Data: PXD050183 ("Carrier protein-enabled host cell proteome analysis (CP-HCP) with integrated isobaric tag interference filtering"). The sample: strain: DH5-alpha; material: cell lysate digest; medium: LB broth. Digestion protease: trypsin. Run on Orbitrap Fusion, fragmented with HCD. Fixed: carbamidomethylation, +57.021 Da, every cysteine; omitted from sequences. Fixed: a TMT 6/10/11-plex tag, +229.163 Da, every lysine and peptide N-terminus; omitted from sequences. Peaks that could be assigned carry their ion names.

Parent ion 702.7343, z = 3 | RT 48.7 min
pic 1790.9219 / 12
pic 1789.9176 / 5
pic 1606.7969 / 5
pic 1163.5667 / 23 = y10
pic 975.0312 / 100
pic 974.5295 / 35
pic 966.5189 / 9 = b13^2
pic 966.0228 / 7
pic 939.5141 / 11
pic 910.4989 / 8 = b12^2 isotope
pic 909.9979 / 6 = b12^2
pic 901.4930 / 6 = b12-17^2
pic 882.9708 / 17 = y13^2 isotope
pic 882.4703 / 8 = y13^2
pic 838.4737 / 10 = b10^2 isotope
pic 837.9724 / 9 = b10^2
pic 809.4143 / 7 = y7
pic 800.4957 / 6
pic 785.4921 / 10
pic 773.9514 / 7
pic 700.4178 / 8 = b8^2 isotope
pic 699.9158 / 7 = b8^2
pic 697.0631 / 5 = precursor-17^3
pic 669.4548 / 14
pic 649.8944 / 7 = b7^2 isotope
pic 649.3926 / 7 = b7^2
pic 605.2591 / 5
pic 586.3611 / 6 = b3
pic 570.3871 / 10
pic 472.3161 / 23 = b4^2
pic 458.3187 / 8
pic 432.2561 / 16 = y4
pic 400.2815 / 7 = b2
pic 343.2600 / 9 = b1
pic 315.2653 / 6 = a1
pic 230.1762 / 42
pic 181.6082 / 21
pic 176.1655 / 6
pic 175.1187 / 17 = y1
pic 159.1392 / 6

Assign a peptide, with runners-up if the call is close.
LGWKPQETFESGIR [secure]

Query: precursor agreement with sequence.
With a calculated m/z of 702.7298, the error comes to +6.4 ppm.

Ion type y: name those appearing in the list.
y1, y4, y7, y10 and y13.